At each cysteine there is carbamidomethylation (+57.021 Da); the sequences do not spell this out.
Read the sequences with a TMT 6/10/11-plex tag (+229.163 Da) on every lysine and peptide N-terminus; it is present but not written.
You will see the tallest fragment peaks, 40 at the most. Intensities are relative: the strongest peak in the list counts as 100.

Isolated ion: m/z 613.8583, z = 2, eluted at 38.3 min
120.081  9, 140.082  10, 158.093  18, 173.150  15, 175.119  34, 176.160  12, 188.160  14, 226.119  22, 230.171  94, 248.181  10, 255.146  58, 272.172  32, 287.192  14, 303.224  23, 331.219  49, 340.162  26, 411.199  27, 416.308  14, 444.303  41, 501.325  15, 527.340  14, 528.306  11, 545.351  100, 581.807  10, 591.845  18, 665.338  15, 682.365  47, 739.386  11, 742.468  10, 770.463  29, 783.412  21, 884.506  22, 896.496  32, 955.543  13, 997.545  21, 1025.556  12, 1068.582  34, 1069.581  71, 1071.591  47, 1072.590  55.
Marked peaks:
- 175.119: y1
- 272.172: y2
- 682.365: y6
- 783.412: y7
- 896.496: y8
- 331.219: b1
- 444.303: b2
- 545.351: b3
- 770.463: b5
- 884.506: b6
- 955.543: b7
- 158.093: y1-NH3
- 255.146: y2-NH3
- 665.338: y6-NH3
- 527.340: b3-H2O
- 303.224: a1
- 416.308: a2
- 742.468: a5
- 226.119: int PQ
- 340.162: int PQN
- 411.199: int PQNA
- 230.171: whole tag
Putative peptide: TITPQNAPR (99%)
Modified residues: only the fixed ones
Chemical formula: C50[13C]4H92N15[15N]O16
Monoisotopic mass: 1225.6982 Da
Precursor mass error: +3.2 ppm
Matched intensity: 66%
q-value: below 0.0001
Protein match: Bcl-2-associated transcription factor 1 (Bclaf1, Q8K019)
Location: 303-311
Neutral mass: 1225.702 Da

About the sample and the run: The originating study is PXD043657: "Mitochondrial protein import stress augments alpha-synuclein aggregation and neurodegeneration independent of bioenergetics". Sample species: Mus musculus. The sample: material: spinal cord, Triton X-100 insoluble fraction; extract: 0.5% Triton X-100 insoluble fraction. Digestion enzyme: trypsin. Source instrument: Orbitrap Fusion Lumos.